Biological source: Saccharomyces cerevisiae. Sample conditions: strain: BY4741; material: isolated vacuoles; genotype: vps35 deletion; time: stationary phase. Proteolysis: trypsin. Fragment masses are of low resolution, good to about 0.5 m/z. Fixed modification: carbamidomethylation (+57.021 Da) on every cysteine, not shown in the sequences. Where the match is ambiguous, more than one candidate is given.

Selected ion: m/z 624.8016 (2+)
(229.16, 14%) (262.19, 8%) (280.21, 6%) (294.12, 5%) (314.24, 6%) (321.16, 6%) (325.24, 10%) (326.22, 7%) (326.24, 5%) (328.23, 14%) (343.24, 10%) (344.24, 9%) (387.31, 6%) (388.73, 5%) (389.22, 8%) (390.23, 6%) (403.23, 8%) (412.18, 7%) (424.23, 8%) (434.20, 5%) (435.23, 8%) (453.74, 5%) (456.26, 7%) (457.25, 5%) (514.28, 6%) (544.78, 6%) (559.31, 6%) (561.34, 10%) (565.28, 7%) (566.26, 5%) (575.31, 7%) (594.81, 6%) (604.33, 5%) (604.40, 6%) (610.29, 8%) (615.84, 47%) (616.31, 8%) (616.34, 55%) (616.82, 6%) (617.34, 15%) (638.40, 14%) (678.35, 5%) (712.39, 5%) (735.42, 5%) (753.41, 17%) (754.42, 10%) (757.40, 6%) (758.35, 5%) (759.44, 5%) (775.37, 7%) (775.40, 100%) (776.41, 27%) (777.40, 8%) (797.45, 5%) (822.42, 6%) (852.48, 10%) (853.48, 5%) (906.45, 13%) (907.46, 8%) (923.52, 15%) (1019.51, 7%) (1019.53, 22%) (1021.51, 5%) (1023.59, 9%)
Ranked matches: {"QTIMPLMGDDK": "secure"}
Formula: C52H89N13O18S2 | Theoretical neutral mass: 1247.5890 Da | Protein: FAD-linked sulfhydryl oxidase ERV2 (ERV2, Q12284) | Protein positions: 66-76
Peaks accounted for: y2 (262.19), b3-H2O (325.24), b3 (343.24), y4 (434.20), y8++ (453.74), b4-H2O (456.26), y5 (565.28), parent-H2O++ (615.84), y6 (678.35), y7-H2O (757.40), y7 (775.40), y7 isotope (776.41), b7-H2O (797.45), y8 (906.45), y8 isotope (907.46), y9 (1019.53)